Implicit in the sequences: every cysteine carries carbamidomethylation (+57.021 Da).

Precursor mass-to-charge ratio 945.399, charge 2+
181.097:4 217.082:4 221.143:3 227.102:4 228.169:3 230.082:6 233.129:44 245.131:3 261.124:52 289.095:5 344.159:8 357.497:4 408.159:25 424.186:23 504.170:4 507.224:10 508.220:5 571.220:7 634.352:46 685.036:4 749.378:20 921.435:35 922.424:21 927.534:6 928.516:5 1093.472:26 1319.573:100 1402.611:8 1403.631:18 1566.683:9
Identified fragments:
- internal DT, 217.082
- internal PE, 227.102
- a(2), 233.129
- b(2), 261.124
- internal PYM[+15.9949], 408.159
- b(3), 424.186
- b(4)-CH4SO, 507.224
- b(4), 571.220
- y(6), 634.352
- y(7), 749.378
- y(9), 921.435
- y(11), 1093.472
- y(13), 1319.573
- y(14)-CH4SO, 1402.611
Rank 1: YPYM[+15.9949]PEGDGDDTGTSLR
Assignment confidence: 90%
PTMs: oxidation on M4
Chemical formula: C79H116N20O32S
Matched intensity: 79%
Bond coverage: 7 of 16
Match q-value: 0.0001
Species: Leishmania mexicana
Measured neutral mass: 1888.783 Da
Stretches of unproven order: Y1-P2, P5-E6, G7-D8, G9-D10, T12-R17

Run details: The sample was taken from Leishmania mexicana MHOM/GT/2001/U1103. The sample: strain: MHOM/GT/2001/U1103 Cas9 T7; material: flagellar skeletons (axonemes) of promastigotes; genotype: parental (Cas9 T7); extract: detergent- and salt-insoluble flagellar skeleton fraction. For digestion, trypsin was used. Fragmentation by HCD; spectra measured on Q Exactive.